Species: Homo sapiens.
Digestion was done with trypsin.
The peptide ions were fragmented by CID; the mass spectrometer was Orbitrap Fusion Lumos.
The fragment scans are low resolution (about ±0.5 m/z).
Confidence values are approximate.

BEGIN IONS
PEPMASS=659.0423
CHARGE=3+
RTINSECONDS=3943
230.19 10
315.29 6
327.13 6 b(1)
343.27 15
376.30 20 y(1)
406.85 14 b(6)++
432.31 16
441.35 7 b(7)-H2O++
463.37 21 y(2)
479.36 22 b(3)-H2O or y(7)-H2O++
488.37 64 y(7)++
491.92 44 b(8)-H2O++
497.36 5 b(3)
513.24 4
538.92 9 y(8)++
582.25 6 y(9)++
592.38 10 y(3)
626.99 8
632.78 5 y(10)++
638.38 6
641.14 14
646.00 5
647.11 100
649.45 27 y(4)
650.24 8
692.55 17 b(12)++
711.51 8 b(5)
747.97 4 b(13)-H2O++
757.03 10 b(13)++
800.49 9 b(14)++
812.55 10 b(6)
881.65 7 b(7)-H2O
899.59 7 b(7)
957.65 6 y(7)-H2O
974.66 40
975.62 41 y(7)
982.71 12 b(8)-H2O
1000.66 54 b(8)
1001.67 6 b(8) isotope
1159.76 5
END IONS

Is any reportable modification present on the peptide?
Yes. Modification(s): a TMT 6/10/11-plex tag on the N-terminus and a TMT 6/10/11-plex tag on K15.

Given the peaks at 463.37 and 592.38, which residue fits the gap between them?
For a gap of 129.01, the match is glutamate (E), with residue mass 129.04.

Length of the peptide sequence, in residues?
15 residues.

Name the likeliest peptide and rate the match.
{"[TMT6plex]-PAVTLTSTPTQGESK[TMT6plex]": "99%"}

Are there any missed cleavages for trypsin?
None.